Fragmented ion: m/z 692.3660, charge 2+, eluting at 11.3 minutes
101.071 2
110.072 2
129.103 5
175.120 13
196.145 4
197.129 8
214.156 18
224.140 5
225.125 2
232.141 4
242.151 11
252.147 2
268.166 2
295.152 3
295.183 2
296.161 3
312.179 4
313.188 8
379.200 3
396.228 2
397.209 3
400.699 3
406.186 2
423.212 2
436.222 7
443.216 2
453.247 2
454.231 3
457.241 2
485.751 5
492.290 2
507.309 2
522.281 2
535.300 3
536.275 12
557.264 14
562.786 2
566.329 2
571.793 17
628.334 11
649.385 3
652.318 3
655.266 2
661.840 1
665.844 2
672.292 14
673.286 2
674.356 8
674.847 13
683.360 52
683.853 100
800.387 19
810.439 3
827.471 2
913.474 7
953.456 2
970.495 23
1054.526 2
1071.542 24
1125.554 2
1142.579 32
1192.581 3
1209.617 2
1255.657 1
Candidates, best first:
  QLATGLKDNMHR (prob. 0.99)
Molecular formula: C57H98N20O18S
Calculated monoisotopic mass: 1382.7089 Da
Matched intensity: 84%
Cleavages seen: 11 of 11
From protein: Methyl-accepting chemotaxis protein, putative (DVU_3035, Q726S1)
Peak labels: p-NH3++ 683.853, p-H2O++ 683.360, y10+ 1142.579, y9+ 1071.542, y8+ 970.495, y6+ 800.387, a2+ 214.156, y10++ 571.793, y5+ 672.292, y4+ 557.264, y1+ 175.120, y9++ 536.275, b2+ 242.151, y11++ 628.334, b3+ 313.188, y7+ 913.474, b2-H2O+ 224.140, y8++ 485.751, y2+ 312.179, y2-NH3+ 295.152, b5-NH3+ 454.231, b3-NH3+ 296.161, b8-NH3+ 810.439, b11-NH3+ 1192.581, b4-NH3+ 397.209, y6++ 400.699, a1+ 101.071, H immonium 110.072, b4-H2O+ 396.228, y10-H2O++ 562.786, y3+ 443.216, b6-H2O+ 566.329, y10-NH3+ 1125.554, b8+ 827.471, y7++ 457.241, b5-H2O+ 453.247, b2-NH3+ 225.125, b11+ 1209.617, y5-NH3+ 655.266, y11+ 1255.657

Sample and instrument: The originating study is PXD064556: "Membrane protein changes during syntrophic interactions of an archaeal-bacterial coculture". Species listed for the study: Nitratidesulfovibrio vulgaris str. Hildenborough and Methanococcus maripaludis S2. Protein cleavage by trypsin. MS instrument: Orbitrap Exploris 480 | fragmentation: HCD.